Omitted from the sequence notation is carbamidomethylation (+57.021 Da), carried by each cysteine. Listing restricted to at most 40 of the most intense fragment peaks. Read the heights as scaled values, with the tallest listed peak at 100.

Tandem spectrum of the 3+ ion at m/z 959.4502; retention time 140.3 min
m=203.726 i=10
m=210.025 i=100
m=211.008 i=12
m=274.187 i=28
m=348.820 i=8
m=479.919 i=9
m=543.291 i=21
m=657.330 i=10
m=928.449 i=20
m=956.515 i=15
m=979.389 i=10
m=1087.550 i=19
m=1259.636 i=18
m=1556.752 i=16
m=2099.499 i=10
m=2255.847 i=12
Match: LSENDDTFVWLCHTAMSVLNPGDVR (confidence 90%)
Modified residues: only the fixed ones
Chemical formula: C124H190N34O41S2
Calculated monoisotopic mass: 2875.3269 Da
Mass error: +0.6 ppm
Intensity explained: 41%
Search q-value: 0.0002
Stretches of unproven order: L1-V9, W10-H13, T14-A15, S17-L19, P21-D23, V24-R25
Marked peaks:
m/z 274.187: y2
m/z 543.291: y5
m/z 657.330: y6
m/z 928.449: y16²⁺
m/z 956.515: y9
m/z 1087.550: y10
m/z 1259.636: y12

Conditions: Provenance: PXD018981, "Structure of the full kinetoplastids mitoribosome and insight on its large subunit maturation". Organisms in this study: Leishmania tarentolae and Trypanosoma cruzi cruzi. Proteins precipitated in cold ammonium acetate/methanol, digested with trypsin, analysed by nanoLC-MS/MS on a Q Exactive Plus with EASY-nanoLC 1000, label-free. Protease: trypsin.